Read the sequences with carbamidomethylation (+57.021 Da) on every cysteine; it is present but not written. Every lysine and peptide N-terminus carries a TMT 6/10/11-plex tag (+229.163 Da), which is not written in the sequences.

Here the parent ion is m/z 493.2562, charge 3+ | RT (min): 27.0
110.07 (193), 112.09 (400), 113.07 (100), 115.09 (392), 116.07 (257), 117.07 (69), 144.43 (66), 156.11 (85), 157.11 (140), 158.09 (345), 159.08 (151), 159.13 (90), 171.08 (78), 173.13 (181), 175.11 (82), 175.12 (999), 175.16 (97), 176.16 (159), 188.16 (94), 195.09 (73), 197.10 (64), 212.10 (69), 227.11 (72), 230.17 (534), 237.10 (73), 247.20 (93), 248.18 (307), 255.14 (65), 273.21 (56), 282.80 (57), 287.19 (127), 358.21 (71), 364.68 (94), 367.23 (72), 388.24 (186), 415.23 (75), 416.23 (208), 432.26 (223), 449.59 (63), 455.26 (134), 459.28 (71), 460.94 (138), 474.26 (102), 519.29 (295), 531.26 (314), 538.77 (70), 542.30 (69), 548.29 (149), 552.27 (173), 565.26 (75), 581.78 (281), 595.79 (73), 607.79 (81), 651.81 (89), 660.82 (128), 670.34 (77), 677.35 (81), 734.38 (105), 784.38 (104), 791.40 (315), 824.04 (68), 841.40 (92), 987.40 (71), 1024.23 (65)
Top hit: GEDRGGGTSGSLR
Probability correct: 99%
Chemical formula: C55[13C]4H101N20[15N]O23; Error: -1.1 ppm; Explained intensity: 53%; Bonds covered: 11 of 12; Source protein: Nipped-B-like protein (NIPBL, Q6KC79); Protein's organism: Homo sapiens; Precursor neutral mass: 1476.747 Da; Termini: one end was not made by the enzyme
Fragment matches: [(112.09, "Imm-R-NH3"), (157.11, "y1-H2O"), (158.09, "y1-NH3"), (159.08, "GT internal"), (175.12, "y1"), (230.17, "whole tag"), (287.19, "b1"), (358.21, "y3-NH3"), (388.24, "a2"), (415.23, "y4-NH3"), (416.23, "b2"), (432.26, "y4"), (474.26, "y10 2+"), (519.29, "y5"), (531.26, "b3"), (552.27, "b10 2+"), (595.79, "b11 2+"), (670.34, "b4-NH3"), (677.35, "y7"), (734.38, "y8"), (784.38, "b6-NH3"), (791.40, "y9"), (841.40, "b7-NH3")]

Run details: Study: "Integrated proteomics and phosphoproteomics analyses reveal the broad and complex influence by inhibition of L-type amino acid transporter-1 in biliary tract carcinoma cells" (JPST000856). Sample: Homo sapiens. Experimental condition: strain: KKU-213; material: biliary tract cancer cells; extract: IMAC phosphopeptide enrichment. Proteins were proteolysed with trypsin. Which instrument? Q Exactive.